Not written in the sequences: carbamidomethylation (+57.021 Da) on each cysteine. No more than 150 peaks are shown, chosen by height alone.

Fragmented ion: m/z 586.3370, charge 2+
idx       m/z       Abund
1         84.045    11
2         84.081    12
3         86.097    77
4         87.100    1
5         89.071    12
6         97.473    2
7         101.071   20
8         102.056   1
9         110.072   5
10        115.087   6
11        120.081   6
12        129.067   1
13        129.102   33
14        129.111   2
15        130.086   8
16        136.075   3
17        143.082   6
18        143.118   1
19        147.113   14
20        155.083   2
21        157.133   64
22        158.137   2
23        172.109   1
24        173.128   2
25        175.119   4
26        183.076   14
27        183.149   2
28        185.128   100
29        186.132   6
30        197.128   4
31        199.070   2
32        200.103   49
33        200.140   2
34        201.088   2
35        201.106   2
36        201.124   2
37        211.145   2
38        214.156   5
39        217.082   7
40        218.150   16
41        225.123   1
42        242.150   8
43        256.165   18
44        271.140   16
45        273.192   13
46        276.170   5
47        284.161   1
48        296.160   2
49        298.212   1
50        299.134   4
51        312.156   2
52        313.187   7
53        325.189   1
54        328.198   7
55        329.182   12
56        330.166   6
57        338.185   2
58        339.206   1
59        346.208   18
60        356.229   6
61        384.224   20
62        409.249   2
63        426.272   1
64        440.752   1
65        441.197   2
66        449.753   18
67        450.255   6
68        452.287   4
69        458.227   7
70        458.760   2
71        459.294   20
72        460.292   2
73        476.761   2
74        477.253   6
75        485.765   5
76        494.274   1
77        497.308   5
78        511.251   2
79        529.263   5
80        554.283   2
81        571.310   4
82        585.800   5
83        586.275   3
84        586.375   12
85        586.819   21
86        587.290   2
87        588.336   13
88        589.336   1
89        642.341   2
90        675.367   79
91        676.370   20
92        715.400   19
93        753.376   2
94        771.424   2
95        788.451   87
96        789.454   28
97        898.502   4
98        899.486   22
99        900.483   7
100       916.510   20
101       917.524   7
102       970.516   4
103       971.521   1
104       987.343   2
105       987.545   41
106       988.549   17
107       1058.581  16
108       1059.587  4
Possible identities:
  LAAQLSEIQAK	99%
PTMs: none
Elemental formula: C51H90N14O17
Calculated mass: 1170.6608 Da
Precursor error: -1.2 ppm
Bonds covered: 10 of 10
Source protein: Trigger factor (tig, A0ABX6EFC3)
Position in protein: 28-38
Annotated peaks:
imm(E-18) 84.045
imm(K-17) 84.081
imm(L/I) 86.097
imm(L/I) isotope 87.100
imm(Q) 101.071
imm(E) 102.056
internal AA-28 115.087
y1-18 129.102
y1-17 130.086
internal AA 143.082
y1 147.113
a2 157.133
a2 isotope 158.137
internal AQ-28 172.109
b2 185.128
b2 isotope 186.132
internal SE-18 199.070
internal AQ 200.103
y2-18 200.140
internal AQ isotope 201.106
y2-17 201.124
internal QL-28 214.156
internal SE 217.082
y2 218.150
internal QL 242.150
b3 256.165
internal AAQ 271.140
internal LSE-18 312.156
internal AQL 313.187
y3-18 328.198
y3-17 329.182
internal LSE 330.166
y6^2 338.185
y3 346.208
a4 356.229
b4 384.224
y8-18^2 449.753
y8-18^2 isotope 450.255
internal QLSE 458.227
y8^2 458.760
y4 459.294
y9-17^2 485.765
y9^2 494.274
b5 497.308
y5-17 571.310
y5 588.336
y5 isotope 589.336
y6 675.367
y6 isotope 676.370
y7-17 771.424
y7 788.451
y7 isotope 789.454
y8-18 898.502
y8-17 899.486
y8-17 isotope 900.483
y8 916.510
y9-17 970.516
y9-17 isotope 971.521
y9 987.545
y9 isotope 988.549
y10 1058.581
y10 isotope 1059.587

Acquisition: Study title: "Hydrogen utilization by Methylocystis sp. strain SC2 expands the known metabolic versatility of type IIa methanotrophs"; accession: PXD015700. Material from Methylocystis hydrogenophila was analysed. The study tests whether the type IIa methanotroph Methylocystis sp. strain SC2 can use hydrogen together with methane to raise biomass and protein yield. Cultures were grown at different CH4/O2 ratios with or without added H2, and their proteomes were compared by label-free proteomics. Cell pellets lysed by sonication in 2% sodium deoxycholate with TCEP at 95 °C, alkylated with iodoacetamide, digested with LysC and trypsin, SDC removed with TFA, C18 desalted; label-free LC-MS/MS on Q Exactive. Experimental condition: strain: SC2; material: cells. Enzymatic digestion was performed using trypsin. The spectra were recorded on Q Exactive.